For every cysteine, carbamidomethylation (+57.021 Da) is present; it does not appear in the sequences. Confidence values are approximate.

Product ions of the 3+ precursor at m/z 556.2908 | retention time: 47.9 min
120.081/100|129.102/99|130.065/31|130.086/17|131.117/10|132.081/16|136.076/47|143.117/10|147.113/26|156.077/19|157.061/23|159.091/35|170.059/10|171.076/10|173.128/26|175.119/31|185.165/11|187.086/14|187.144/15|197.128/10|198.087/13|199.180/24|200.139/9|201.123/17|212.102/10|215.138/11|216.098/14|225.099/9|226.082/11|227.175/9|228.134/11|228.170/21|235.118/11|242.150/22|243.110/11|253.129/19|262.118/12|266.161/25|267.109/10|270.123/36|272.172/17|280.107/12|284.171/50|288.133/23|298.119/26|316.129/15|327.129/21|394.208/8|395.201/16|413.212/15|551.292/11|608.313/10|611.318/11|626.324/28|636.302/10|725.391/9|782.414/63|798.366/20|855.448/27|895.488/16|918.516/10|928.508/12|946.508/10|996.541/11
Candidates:
- EWIQNTLGVNVEHK: confident
Modifications: none
Chemical formula: C74H115N21O23
Mass error: +1.9 ppm
Backbone bonds with an ion: 9 of 13
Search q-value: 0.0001
Protein: Alkyldihydroxyacetonephosphate synthase, peroxisomal (AGPS, O00116)
Species: Homo sapiens
Peak assignments: 129.102: y1-H2O; 782.414: y7; 284.171: y2; 159.091: imm. W; 626.324: y5; 147.113: y1; 298.119: b2-H2O; 266.161: y2-H2O; 288.133: a2; 130.086: y1-NH3; 395.201: y3-H2O; 895.488: y8; 316.129: b2; 413.212: y3; 611.318: y11-NH3^2+; 996.541: y9; 608.313: y5-H2O; 725.391: y6

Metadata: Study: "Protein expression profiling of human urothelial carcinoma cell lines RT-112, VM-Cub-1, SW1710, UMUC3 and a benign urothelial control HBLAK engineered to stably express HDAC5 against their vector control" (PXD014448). The sample was prepared from Homo sapiens. Digestion protease: trypsin. The instrument was Q Exactive, and the fragmentation method was HCD.